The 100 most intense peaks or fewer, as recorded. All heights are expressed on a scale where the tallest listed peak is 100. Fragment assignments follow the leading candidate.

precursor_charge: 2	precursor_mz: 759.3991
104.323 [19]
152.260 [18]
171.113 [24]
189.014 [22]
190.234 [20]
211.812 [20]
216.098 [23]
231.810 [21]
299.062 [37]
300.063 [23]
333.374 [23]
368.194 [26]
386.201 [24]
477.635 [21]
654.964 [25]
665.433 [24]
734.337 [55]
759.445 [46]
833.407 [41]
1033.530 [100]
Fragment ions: 171.113: b2, 216.098: int. SQ, 368.194: b4-H2O, 386.201: b4, 734.337: y8, 833.407: y9, 1033.530: y11
Possible identities:
  LGSQVSLVSGSSSSSK[+8.0142] | probable, 90%
Formula: C55[13C]6H108N16[15N]2O26
Calculated mass: 1516.7824 Da
Precursor error: +0.8 ppm
Share of listed intensity explained: 48%
Species: Homo sapiens
Measured neutral mass: 1516.784 Da
Order not fixed by the main ion series: L1-G2, S3-Q4, S6-L7, S9-K16

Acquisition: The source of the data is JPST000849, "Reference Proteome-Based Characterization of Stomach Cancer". The sample comes from Homo sapiens. Sample details: strain: MKN-74; material: cells; health: stomach cancer; fraction: fraction 7. Digest: trypsin. Recorded with HCD fragmentation (instrument: Q Exactive).